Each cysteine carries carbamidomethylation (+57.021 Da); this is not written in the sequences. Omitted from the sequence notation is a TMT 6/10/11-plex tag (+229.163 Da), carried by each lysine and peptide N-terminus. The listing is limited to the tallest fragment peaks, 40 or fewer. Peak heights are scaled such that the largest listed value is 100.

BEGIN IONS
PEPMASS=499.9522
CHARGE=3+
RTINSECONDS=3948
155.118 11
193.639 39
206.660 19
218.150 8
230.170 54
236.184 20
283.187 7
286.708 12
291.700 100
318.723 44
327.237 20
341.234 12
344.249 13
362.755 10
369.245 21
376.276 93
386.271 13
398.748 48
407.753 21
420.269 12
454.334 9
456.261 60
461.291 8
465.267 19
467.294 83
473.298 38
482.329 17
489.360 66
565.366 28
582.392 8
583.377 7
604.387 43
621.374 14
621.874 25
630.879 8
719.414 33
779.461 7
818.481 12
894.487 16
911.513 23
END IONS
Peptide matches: {"RIT(ph)VDDIK": "99%"}
PTMs: phosphorylation on T3
Molecular formula: C57[13C]8H115N14[15N]2O21P
Monoisotopic mass: 1496.8369 Da
Matched intensity: 64%
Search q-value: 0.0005
From protein: Uncharacterized protein (PF3D7_1016000, Q8IJN6)
Protein positions: 251-258
Taxon: Plasmodium falciparum
Ions assigned:
m/z 291.700: b3-H3PO4^2+
m/z 376.276: y1
m/z 467.294: parent-H3PO4^3+
m/z 489.360: y2
m/z 456.261: b6-H3PO4^2+
m/z 230.170: tag ion
m/z 398.748: b5-H3PO4^2+
m/z 604.387: y3
m/z 193.639: b1^2+
m/z 719.414: y4
m/z 911.513: b6-H3PO4
m/z 482.329: b2-NH3
m/z 386.271: b1
m/z 818.481: y5
m/z 341.234: b4-H3PO4^2+
m/z 582.392: b3-H3PO4

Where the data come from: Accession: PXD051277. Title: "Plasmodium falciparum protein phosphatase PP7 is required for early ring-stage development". The sample was taken from Plasmodium falciparum 3D7. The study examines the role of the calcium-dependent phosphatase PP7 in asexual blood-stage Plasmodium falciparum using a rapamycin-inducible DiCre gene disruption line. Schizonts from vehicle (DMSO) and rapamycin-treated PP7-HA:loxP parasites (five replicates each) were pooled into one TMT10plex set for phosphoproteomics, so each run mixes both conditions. Recorded for this sample: strain: 3D7 DiCre PP7-HA:loxP; material: schizonts (saponin-lysed parasite pellet); medium: RPMI 1640 with Albumax II in human erythrocytes; extract: SMOAC phosphopeptide enrichment, basic reversed-phase fractionation; tmt channels: vehicle (DMSO) vs rapamycin-induced PP7 disruption, 5 each; fraction: fraction 4. The proteins were cleaved with trypsin. Acquired on Orbitrap Eclipse with HCD.